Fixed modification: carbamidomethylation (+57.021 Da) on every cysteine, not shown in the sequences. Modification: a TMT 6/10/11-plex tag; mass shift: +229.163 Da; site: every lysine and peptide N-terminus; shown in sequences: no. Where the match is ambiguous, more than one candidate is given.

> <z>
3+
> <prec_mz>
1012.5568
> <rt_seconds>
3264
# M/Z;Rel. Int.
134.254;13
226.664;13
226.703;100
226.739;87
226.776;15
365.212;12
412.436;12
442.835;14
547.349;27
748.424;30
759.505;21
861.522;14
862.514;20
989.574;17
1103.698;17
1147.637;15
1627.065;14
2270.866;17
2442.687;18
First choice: EEFLIQASPSDPENFPFVVIGNK - 55%; EEFLIQASPSDPENFPFVVLGNK - 30%
Ions assigned under the best match: 547.349 -> y(3); 748.424 -> b(4); 759.505 -> y(5); 861.522 -> b(5); 989.574 -> b(6); 1147.637 -> b(8)

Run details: Sample origin: Arabidopsis thaliana. Conditions of this sample: material: whole seedlings. Digestion enzyme: trypsin. The instrument was Q Exactive, and the fragmentation method was HCD.